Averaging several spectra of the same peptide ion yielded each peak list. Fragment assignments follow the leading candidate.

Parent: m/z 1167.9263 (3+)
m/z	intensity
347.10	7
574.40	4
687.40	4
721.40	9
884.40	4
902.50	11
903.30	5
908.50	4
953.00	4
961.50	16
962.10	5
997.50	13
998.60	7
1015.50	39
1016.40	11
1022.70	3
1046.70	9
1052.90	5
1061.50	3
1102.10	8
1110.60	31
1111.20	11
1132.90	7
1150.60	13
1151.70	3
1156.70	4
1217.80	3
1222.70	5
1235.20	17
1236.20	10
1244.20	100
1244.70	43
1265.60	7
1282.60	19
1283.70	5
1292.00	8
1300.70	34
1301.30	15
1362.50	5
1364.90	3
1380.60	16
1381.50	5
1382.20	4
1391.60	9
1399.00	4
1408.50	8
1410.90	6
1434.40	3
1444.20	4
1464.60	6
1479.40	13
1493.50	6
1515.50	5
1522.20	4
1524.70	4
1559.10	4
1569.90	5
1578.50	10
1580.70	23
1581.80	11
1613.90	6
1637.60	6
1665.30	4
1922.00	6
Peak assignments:
y3 +ATR: 347.10
y5 +NL: 574.40
y6 +F: 721.40
y10: 1150.60
y12 +DD: 1380.60
y14 +SL: 1580.70
y19^2+: 1046.70
y20^2+ +Q: 1110.60
y23^2+ +PGL: 1244.20
y24^2+ +L: 1300.70
y25^2+ +Q: 1364.90
y27^2+ +AS: 1444.20
y28^2+ +A: 1479.40
b7: 687.40
b9 +SQ: 902.50
b10 +L: 1015.50
b13 +PGL: 1282.60
b19: 1922.00
b19^2+: 961.50
b21^2+ +SL: 1061.50
b27^2+: 1391.60
b30^2+ +FNL: 1578.50
b31^2+ +A: 1613.90
y23-18^2+: 1235.20
b9-18: 884.40
b10-18: 997.50
b27-18^2+: 1382.20
y24-18^2+ or y24-17^2+: 1292.00
b10-18 13C: 998.60
b10 13C: 1016.40
y10 13C: 1151.70
b13 13C: 1283.70
y12 13C: 1381.50
y14 13C: 1581.80
Possible peptides:
1. VNM[+15.9949]LAAASQLPGLQLNNAVSLDDQDSVFNLATR (secure, 99%)
Molecular formula: C149H245N43O52S
Backbone bonds with an ion: 15 of 32
Protein's organism: Schizosaccharomyces pombe

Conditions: Source species: Schizosaccharomyces pombe. Fragmentation by CID. Fragment tolerance: 0.5 m/z.